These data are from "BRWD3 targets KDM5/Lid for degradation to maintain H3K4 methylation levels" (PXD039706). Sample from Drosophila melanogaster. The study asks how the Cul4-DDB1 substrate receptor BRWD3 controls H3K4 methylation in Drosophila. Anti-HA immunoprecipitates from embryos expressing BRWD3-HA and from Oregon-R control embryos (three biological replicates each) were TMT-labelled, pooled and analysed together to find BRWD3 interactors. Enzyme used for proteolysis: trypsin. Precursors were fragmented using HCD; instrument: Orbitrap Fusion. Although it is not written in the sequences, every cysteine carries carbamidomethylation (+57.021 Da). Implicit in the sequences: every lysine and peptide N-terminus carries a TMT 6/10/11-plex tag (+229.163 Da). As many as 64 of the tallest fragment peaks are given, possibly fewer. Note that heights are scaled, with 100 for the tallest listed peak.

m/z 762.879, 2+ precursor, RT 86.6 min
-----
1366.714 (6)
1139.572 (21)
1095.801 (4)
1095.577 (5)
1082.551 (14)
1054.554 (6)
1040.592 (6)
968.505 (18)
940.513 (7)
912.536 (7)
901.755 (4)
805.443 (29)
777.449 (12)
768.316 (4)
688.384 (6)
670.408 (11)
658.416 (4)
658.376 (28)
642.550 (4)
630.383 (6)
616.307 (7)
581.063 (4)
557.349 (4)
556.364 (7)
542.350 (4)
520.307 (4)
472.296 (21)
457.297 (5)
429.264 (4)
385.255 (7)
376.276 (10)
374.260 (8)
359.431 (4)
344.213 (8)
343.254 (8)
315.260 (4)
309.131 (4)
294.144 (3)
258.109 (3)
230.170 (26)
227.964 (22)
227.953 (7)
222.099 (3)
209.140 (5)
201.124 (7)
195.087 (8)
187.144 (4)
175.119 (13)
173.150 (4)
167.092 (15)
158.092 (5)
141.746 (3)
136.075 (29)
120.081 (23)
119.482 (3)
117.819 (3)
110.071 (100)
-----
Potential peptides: {"IEWFYNGHVM": "secure"}
Modified residues: only the fixed ones; Formula: C70[13C]4H102N15[15N]O17S; Matched intensity: 63%; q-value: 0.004; Neutral mass: 1523.743 Da; Specificity: one end was not made by the enzyme
Ions assigned:
b1	343.254
b2	472.296
b3	658.376
b4	805.443
b5	968.505
b6	1082.551
b7	1139.572
a1	315.260
a3	630.383
a4	777.449
a5	940.513
a6	1054.554
GH-28 internal	167.092
GH internal	195.087
NGH internal	309.131
imm H	110.071
imm F	120.081
imm Y	136.075
tag ion	230.170